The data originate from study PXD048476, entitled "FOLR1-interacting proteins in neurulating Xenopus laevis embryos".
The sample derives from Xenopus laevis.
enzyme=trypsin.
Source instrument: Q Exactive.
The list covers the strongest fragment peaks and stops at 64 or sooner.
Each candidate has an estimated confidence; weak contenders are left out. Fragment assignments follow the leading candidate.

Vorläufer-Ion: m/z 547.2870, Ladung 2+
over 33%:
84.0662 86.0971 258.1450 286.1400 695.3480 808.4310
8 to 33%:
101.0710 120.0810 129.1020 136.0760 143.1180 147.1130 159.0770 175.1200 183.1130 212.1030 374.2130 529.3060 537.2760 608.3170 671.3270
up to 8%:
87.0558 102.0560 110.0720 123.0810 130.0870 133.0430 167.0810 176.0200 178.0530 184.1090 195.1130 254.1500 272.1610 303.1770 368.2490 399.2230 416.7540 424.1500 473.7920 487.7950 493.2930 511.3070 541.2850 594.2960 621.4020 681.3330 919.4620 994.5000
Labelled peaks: 175.1200 = y1 +R; 303.1770 = y2 +Q; 374.2130 = y3 +A; 537.2760 = y4 +Y; 608.3170 = y5 +A; 695.3480 = y6 +S; 808.4310 = y7 +I; 994.5000 = y8 +E[Carbamidomethyl]; 286.1400 = b2 +VE[Carbamidomethyl]; 399.2230 = b3 +I; 919.4620 = b8; 258.1450 = a2; 159.0770 = internal SA; 254.1500 = internal ISA-H2O; 272.1610 = internal ISA; 86.0971 = L/I immonium; 101.0710 = Q immonium; 136.0760 = Y immonium
Proposed sequence: VE[Carbamidomethyl]ISAYAQR
ID confidence: more likely than not, 80%
Runners-up: [Carbamidomethyl]-VEISAYAQR, less likely, 10%
Same sequence; the site is what is uncertain.